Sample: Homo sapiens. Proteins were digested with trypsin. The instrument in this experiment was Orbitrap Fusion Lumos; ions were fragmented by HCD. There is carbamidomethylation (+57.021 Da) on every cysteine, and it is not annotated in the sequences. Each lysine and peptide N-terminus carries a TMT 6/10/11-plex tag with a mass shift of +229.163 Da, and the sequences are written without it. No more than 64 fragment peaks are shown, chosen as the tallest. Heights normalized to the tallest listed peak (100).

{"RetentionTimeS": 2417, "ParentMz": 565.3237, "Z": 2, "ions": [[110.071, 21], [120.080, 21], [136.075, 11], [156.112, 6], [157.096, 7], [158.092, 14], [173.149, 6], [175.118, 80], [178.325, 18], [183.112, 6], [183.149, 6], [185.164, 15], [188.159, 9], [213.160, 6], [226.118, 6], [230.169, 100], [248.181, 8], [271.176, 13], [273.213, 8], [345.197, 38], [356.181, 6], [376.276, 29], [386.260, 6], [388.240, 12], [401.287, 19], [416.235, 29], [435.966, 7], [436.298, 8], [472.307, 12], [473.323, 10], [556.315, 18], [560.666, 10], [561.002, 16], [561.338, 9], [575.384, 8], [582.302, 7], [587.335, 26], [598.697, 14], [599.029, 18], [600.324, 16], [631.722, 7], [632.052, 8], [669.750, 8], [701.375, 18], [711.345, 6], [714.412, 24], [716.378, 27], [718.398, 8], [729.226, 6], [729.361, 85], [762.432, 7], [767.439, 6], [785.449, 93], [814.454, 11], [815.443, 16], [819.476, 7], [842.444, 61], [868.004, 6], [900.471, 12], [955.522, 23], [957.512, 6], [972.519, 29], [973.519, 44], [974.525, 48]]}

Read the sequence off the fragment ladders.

Precursor (2+) at m/z 565.3237: neutral mass 1128.633 Da.

Reading the y ions from the C-terminus, with water plus a proton (19.018) as the start:
y1 175.118: +156.100 = R
y3 401.287: +226.169 = maybe L/I + L/I
y(n) 714.412: +313.125 = residues left unassigned
y(n) 785.449: +71.037 = A
End of the y ladder to MH+: 344.19 = D with the terminal +229.16

Reading the b ions from the N-terminus, with a proton (1.007) as the start:
b1 345.197: +344.190 = D with the terminal +229.16
b2 416.235: +71.038 = A
b4 600.324: +184.089 = a gap that may be P + S (this step gives no order)
b5 729.361: +129.037 = E
b6 842.444: +113.083 = L/I
b7 955.522: +113.078 = L/I
Interval from the last b ion to the full peptide (MH+ less H2O): 156.11 = R

Putting the steps together: DA[184.089 Da]ELLR. This is not a full sequence. Leu and Ile weigh the same, so both are written L.

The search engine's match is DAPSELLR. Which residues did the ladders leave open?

PS weighs 184.085, for the gap of 184.089.
Calculated mass 1128.634 Da; observed 1128.633 Da.

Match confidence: 0.99
Fragment assignments:
158.092 y(1)-NH3+
175.118 y(1)+
230.169 cleaved tag
271.176 y(2)-NH3+
345.197 b(1)+
388.240 a(2)+
401.287 y(3)+
416.235 b(2)+
556.315 precursor-H2O++
582.302 b(4)-H2O+
600.324 b(4)+
711.345 b(5)-H2O+
714.412 y(6)+
729.361 b(5)+
767.439 y(7)-H2O+
785.449 y(7)+
814.454 a(6)+
842.444 b(6)+
955.522 b(7)+